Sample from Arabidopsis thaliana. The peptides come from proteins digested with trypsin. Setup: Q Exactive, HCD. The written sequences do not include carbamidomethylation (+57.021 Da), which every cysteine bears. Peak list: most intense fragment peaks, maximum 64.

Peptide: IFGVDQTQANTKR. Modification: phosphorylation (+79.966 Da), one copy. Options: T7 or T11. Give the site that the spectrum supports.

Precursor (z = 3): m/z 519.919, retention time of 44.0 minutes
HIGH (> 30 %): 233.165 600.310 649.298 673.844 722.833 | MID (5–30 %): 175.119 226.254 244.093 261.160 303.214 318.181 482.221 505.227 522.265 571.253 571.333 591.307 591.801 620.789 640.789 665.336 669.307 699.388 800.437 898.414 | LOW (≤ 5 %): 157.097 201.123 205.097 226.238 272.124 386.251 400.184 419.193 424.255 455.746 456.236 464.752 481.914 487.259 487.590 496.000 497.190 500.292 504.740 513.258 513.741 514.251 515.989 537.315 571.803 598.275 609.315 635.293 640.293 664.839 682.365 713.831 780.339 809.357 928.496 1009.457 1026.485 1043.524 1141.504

Checked against y_4 at 598.275 and y_5 at 669.307: T11 fits, no fit for T7. The site is T11, that is, IFGVDQTQANT(ph)KR.

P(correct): 99%
Assigned peaks: 649.298 (y_11^2), 233.165 (a_2), 600.310 (y_11-98^2), 722.833 (y_12^2), 673.844 (y_12-98^2), 261.160 (b_2), 571.253 (y_9^2), 175.119 (y_1), 522.265 (y_9-98^2), 303.214 (y_2), 898.414 (y_7), 505.227 (y_8-17^2), 620.789 (y_10^2), 800.437 (y_7-98), 669.307 (y_5), 571.333 (y_5-98), 482.221 (y_12^3), 699.388 (y_6-98), 318.181 (b_3), 244.093 (int(DQ)), 640.789 (y_11-17^2), 157.097 (int(GV)), 640.293 (y_11-18^2), 500.292 (y_4-98), 1043.524 (y_9-98), 513.741 (y_8^2), 713.831 (y_12-18^2), 780.339 (y_6-17), 571.803 (y_10-98^2), 464.752 (y_8-98^2), 419.193 (int(FGVD)), 205.097 (int(FG)), 386.251 (y_3-98), 487.590 (p-98^3 M+1), 504.740 (y_8-18^2), 272.124 (int(GVD)), 1141.504 (y_9), 598.275 (y_4), 487.259 (p-98^3), 928.496 (y_8-98), 400.184 (int(GVDQ))